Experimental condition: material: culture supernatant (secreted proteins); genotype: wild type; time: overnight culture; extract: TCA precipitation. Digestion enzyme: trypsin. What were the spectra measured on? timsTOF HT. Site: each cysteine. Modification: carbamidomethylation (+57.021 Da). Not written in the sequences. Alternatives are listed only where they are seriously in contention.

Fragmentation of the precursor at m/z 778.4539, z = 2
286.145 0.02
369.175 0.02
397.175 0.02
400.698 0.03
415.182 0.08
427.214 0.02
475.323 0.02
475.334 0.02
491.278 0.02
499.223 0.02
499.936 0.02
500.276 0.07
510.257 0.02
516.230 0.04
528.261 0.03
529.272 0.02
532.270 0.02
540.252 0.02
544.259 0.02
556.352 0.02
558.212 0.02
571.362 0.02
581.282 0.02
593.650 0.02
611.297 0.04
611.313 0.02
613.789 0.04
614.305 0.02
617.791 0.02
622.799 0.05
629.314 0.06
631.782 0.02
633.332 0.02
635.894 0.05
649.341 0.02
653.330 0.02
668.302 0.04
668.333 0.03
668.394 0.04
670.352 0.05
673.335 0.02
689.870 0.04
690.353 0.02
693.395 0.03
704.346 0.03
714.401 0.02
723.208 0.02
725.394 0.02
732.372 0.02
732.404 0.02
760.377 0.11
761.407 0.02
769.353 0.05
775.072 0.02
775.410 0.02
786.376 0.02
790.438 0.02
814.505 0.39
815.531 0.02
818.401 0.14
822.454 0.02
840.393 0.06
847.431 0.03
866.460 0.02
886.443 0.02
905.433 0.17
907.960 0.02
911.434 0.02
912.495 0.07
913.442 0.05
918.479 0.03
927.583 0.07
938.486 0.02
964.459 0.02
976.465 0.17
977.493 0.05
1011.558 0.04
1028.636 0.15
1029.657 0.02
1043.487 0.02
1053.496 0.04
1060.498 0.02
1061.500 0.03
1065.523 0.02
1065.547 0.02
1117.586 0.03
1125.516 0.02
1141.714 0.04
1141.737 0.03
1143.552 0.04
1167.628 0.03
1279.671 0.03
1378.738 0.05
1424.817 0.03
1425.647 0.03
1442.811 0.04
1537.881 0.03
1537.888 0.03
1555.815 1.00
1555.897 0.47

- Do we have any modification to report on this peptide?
  None.

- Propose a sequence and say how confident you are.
  IGDEITLPLESIKK
Estimated probability: 99%

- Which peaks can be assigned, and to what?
  b3 286.145, b4-H2O 397.175, b4 415.182, y4 475.323, b5-H2O 510.257, b5 528.261, y10++ 571.362, b6-H2O 611.297, b6 629.314, internal PLESIK 668.394, y12++ 693.395, y7 814.505, y8 927.583, y9 1028.636, y10 1141.714, y13-H2O 1424.817, y13 1442.811, precursor 1555.897